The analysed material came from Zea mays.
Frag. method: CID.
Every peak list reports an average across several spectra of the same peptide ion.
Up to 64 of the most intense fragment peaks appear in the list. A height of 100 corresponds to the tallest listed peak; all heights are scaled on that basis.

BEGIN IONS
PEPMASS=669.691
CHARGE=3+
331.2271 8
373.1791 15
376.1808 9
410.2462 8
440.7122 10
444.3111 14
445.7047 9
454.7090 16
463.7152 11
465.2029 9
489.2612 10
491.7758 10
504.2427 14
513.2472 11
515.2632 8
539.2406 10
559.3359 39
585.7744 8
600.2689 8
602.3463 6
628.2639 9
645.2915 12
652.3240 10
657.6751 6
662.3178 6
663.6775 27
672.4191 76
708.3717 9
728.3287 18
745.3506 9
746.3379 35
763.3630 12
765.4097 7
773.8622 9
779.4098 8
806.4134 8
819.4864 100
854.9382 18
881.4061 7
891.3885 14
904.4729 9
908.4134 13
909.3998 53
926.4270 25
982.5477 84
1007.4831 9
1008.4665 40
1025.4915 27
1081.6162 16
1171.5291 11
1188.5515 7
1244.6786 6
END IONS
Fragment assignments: {"y3": 331.2271, "b7-18^2": 373.1791, "int FID": 376.1808, "y7^2": 410.2462, "y4": 444.3111, "b8-18^2": 454.7090, "b8^2": 463.7152, "int PHET": 465.2029, "int FIDL": 489.2612, "y8^2": 491.7758, "b9-18^2": 504.2427, "b9^2": 513.2472, "b5-18": 515.2632, "int YFID": 539.2406, "y5": 559.3359, "b10-18^2": 585.7744, "int PHETY": 628.2639, "b6-17": 645.2915, "b6": 662.3178, "prec-18^3": 663.6775, "y6": 672.4191, "b7-18": 745.3506, "b7-17": 746.3379, "b7": 763.3630, "y13^2": 806.4134, "y7": 819.4864, "y14^2": 854.9382, "y15^2": 904.4729, "b8-18": 908.4134, "b8-17": 909.3998, "b8": 926.4270, "y8": 982.5477, "b9-18": 1007.4831, "b9-17": 1008.4665, "b9": 1025.4915, "y9": 1081.6162, "b10-17": 1171.5291, "b10": 1188.5515, "y10": 1244.6786}
Proposed peptide: QAVPHETYVYFIDLLAK
Estimated probability: 0.99
Also possible: none
Modified residues: none
Formula: C96H143N21O26
Calculated mass: 2006.0513 Da
Matched intensity: 87%
Residues whose order the peaks leave open: Q1-A2, H5-E6, L15-K17